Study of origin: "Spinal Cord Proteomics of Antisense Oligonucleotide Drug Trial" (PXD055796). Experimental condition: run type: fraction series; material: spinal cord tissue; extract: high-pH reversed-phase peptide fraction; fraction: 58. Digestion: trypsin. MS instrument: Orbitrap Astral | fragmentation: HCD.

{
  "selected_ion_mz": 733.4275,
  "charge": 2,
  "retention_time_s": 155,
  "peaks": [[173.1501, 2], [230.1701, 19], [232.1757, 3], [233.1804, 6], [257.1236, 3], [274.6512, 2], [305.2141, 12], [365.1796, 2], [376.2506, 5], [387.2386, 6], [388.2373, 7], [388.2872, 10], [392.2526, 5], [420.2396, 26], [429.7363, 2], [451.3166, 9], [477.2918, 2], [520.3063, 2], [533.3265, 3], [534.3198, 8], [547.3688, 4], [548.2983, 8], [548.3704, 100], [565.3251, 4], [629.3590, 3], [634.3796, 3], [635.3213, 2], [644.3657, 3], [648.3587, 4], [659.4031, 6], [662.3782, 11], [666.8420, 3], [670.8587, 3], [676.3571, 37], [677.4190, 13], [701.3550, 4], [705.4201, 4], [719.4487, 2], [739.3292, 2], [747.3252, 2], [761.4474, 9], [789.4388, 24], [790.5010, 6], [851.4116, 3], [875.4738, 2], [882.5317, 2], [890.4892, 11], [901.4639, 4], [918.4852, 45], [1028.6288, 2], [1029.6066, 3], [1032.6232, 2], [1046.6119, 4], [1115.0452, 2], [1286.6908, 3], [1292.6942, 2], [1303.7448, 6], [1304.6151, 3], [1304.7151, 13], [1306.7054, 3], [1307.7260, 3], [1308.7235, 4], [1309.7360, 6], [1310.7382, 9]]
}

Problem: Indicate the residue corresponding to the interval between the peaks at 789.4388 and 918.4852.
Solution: Gap: 129.0464 | Match: glutamate (E) | Residue mass: 129.0426

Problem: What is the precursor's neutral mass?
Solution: Result 1464.840 Da; calc: (m/z − 1.00728) × 2.

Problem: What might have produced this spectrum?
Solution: [+304.2071]-DQQLEPK[+304.2071]
Chance of being right: 99%

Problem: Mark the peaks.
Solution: 257.1236 = int. QQ | 305.2141 = tag ion | 387.2386 = y4-NH3++ | 420.2396 = b1 | 451.3166 = y1 | 520.3063 = a2 | 548.2983 = b2 | 548.3704 = y2 | 648.3587 = a3 | 659.4031 = y3-H2O | 676.3571 = b3 | 677.4190 = y3 | 761.4474 = a4 | 789.4388 = b4 | 790.5010 = y4 | 890.4892 = a5 | 901.4639 = b5-NH3 | 918.4852 = b5 | 1046.6119 = y6

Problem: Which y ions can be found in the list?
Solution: y1, y2, y3, y4 and y6.

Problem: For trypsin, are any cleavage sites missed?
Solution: Zero missed sites.